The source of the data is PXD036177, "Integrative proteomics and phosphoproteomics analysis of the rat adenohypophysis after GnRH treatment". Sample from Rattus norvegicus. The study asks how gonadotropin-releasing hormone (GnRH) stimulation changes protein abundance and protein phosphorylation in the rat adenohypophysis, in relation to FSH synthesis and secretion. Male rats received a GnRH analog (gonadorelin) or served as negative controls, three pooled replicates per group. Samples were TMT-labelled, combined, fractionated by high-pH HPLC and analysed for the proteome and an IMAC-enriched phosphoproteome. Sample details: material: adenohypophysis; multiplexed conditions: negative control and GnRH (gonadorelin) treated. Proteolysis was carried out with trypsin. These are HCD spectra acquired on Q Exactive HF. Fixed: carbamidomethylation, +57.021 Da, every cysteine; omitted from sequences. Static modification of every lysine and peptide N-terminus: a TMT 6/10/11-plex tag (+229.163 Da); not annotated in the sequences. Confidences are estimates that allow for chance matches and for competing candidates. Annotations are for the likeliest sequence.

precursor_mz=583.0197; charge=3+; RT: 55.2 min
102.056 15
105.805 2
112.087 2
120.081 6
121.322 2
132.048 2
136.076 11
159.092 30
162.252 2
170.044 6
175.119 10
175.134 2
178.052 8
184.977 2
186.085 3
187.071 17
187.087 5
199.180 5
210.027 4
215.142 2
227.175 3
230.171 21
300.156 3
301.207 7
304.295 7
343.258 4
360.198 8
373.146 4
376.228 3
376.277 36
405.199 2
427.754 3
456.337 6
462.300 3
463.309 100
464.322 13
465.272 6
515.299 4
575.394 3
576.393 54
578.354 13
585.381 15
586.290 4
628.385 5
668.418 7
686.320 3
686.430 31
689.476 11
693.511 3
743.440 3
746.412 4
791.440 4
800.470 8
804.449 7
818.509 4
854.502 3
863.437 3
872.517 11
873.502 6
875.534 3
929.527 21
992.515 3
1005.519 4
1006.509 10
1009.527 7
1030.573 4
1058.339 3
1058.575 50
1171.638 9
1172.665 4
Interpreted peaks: 463.309 is y2 | 576.393 is y3 | 1058.575 is b7 | 376.277 is y1 | 686.430 is b4 | 159.092 is imm W | 230.171 is cleaved tag | 929.527 is b6 | 187.071 is int GE | 585.381 is b3 | 102.056 is imm E | 689.476 is y4 | 872.517 is b5 | 1171.638 is b8 | 668.418 is b4-H2O | 456.337 is b2 | 199.180 is int LL-CO | 343.258 is b1 | 818.509 is y5 | 1030.573 is a7 | 300.156 is int GEL | 854.502 is b5-H2O | 875.534 is y6 | 227.175 is int LL
Sequence: ILETWGELLSK (confident, 99%)
PTMs: only the fixed ones | Molecular formula: C76[13C]8H137N15[15N]2O22 | Precursor mass error: +2.3 ppm | Intensity explained: 67% | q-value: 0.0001 | Residues whose order the peaks leave open: none